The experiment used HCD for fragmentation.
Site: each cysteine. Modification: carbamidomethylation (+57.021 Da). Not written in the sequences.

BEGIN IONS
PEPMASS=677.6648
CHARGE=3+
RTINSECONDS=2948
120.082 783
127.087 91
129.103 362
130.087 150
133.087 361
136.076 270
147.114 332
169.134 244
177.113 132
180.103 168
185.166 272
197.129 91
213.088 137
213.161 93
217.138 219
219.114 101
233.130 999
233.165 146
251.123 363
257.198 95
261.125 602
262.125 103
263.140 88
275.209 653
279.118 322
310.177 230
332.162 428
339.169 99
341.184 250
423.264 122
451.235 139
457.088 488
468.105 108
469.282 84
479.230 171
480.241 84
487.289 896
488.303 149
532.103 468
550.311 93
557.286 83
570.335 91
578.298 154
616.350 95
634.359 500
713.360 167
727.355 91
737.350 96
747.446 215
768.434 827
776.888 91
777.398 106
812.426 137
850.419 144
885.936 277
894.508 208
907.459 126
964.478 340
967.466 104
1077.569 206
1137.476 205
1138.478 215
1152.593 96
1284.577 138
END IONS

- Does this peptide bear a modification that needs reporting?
  None.

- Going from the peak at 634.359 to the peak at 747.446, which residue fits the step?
  Spacing 113.087 -> leucine or isoleucine (L/I), residue mass 113.084.

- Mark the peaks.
  147.11 is y(1) +K, 275.21 is y(2) +K, 487.29 is y(4) +PD, 634.36 is y(5) +F, 747.45 is y(6) +L, 894.51 is y(7) +F, 1152.59 is y(9) +EE, 727.36 is y(12)^2 +EGD, 776.89 is y(13)^2 +V, 850.42 is y(14)^2 +F, 885.94 is y(15)^2 +A, 967.47 is y(16)^2 +Y, 261.13 is b(2) +PY, 332.16 is b(3) +A, 479.23 is b(4) +F, 578.30 is b(5) +V, 1137.48 is b(10), 129.10 is y(1)-18, 130.09 is y(1)-17, 257.20 is y(2)-18, 469.28 is y(4)-18, 616.35 is y(5)-18, 233.13 is a(2), 451.24 is a(4), 213.09 is PD internal, 219.11 is AF internal, 341.18 is PDK internal, 120.08 is F immonium, 136.08 is Y immonium, 1138.48 is b(10) isotope

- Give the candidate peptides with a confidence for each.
  PYAFVEGDEEFLFPDKK 99%

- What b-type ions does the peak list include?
  b2, b3, b4, b5 and b10.

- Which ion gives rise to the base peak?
  The signal at m/z 233.130 is annotated a(2): the first 2 residues (PY), charge 1+, minus CO.